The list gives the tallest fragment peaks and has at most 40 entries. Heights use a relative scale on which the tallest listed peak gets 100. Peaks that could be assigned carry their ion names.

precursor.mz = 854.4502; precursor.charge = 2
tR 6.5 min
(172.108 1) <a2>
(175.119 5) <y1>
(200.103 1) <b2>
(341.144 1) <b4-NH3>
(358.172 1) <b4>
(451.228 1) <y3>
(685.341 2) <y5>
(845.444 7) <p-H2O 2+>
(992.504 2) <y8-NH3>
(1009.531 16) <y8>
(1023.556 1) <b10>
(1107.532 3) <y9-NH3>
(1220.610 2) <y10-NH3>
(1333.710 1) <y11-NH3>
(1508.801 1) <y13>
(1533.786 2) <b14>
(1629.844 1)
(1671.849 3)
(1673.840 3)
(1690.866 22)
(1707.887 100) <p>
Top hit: QASALIDRPAPHFER - 0.90
Mods: none | Mass error: +0.3 ppm | Share of listed intensity explained: 84% | Precursor neutral mass: 1706.886 Da

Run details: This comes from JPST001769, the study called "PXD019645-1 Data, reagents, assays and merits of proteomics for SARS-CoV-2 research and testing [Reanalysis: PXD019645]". Proteins were cut into peptides with trypsin. Instrument used: Orbitrap Fusion Lumos.